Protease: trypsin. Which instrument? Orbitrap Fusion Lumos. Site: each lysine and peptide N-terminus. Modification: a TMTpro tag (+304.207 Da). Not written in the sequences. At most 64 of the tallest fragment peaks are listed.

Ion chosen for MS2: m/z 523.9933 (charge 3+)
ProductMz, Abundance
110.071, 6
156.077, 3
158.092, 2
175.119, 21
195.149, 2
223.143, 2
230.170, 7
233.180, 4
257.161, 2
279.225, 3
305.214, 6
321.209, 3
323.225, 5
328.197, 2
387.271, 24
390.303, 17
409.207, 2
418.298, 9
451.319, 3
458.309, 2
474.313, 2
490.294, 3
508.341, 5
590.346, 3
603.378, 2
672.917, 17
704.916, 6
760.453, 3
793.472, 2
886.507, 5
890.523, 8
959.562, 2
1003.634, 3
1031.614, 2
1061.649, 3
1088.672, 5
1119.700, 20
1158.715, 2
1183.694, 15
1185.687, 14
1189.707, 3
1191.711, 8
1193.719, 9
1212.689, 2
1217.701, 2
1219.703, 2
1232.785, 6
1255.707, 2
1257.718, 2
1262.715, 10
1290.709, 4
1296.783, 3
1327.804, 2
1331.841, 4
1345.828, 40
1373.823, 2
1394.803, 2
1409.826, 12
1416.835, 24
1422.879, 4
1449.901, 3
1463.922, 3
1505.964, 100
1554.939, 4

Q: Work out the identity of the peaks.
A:
  158.092 y(1)-NH3+
  175.119 y(1)+
  257.161 y(2)-NH3+
  305.214 whole tag
  387.271 y(3)+
  390.303 a(1)+
  418.298 b(1)+
  1088.672 y(7)-CH4SO+
  1119.700 b(5)-CH4SO+
  1183.694 b(5)+
  1232.785 b(6)-CH4SO+
  1296.783 b(6)+

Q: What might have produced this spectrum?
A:
#1 IM[+15.9949]AKDLVR | probable, 95%

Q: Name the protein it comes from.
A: Charged multivesicular body protein 2a (Chmp2a, Q9DB34), residues 61 to 68.

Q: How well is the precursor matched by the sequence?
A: Calculation gives m/z 523.9929, hence an error of +0.7 ppm.